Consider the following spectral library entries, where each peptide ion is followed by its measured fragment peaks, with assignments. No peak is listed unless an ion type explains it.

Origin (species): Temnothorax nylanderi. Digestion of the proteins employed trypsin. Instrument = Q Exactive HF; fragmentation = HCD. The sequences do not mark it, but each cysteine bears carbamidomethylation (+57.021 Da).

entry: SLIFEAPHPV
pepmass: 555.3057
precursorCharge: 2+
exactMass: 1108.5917
mass: [120.081, 173.129, 183.113, 197.130, 199.181, 201.124, 207.124, 215.140, 227.178, 233.167, 235.120, 261.159, 296.197, 306.157, 314.208, 348.156, 352.199, 435.204, 449.249, 520.291, 649.335, 796.405, 909.485]
rel: [0.45, 1.00, 0.06, 0.07, 0.23, 0.59, 0.14, 0.35, 0.08, 0.23, 0.38, 0.09, 0.34, 0.09, 0.09, 0.08, 0.13, 0.06, 0.21, 0.13, 0.23, 0.39, 0.15]
ann: ["immonium F", "a2+", "b2-H2O+", "y2-H2O+", "internal-LI-CO", "b2+", "internal-PH-CO", "y2+", "internal-LI", "internal-IF-CO", "internal-PH", "internal-IF", "b3-H2O+", "internal-APH", "b3+", "internal-FEA", "y3+", "internal-EAPH", "y4+", "y5+", "y6+", "y7+", "y8+"]
P(correct): 99%

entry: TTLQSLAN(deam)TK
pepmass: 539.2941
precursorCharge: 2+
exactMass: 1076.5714
mass: [129.103, 130.086, 147.113, 175.106, 185.093, 203.102, 248.161, 298.176, 363.188, 434.225, 634.342, 745.376, 762.395, 875.492]
rel: [0.63, 0.78, 0.58, 0.74, 0.38, 0.36, 1.00, 0.20, 0.37, 0.17, 0.45, 0.33, 0.22, 0.21]
ann: ["y1-H2O+", "y1-NH3+", "y1+", "a2+", "b2-H2O+", "b2+", "y2+", "b3-H2O+", "y3+", "y4+", "y6+", "y7-NH3+", "y7+", "y8+"]
P(correct): 99%